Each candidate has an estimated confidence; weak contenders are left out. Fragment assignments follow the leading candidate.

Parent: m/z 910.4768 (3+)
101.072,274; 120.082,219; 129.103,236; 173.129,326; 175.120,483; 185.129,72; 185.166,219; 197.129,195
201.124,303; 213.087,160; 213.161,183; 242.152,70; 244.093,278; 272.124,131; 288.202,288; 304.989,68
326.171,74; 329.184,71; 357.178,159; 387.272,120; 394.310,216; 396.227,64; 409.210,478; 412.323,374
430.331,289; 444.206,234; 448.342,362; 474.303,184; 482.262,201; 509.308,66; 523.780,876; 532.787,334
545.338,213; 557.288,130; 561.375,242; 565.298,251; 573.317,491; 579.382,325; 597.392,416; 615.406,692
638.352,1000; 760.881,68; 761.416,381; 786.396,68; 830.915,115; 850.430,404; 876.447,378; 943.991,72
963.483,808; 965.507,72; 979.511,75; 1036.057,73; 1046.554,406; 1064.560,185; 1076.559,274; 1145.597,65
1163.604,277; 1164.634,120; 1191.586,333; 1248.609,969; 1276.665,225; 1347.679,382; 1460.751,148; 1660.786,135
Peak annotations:
y1 +R 175.120
y2 +L 288.202
y3 +V 387.272
y4 +S 474.303
y5 +A 545.338
y7 +SE 761.416
y8 +D 876.447
y9 +S 963.483
y10 +L 1076.559
y11 +D 1191.586
y12 +G 1248.609
y13 +V 1347.679
y14 +I 1460.751
y6-17^2+ 329.184
internal VGD 272.124
internal PDI 326.171
Match: (ac)-M(ox)VNVLEPDITVIVGDLSDSEASVLR [0.90]
Calculated mass: 2728.3841 Da
Cleavages seen: 13 of 24
Precursor neutral mass: 2728.409 Da
Residues whose order the peaks leave open: M1-V11, S19-E20

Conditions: Organism(s): Homo sapiens. Sample details: material: colon tissue; method: LC-MS/MS, Q Exactive HF. Peptides were produced with trypsin as the protease. Fragmented by HCD.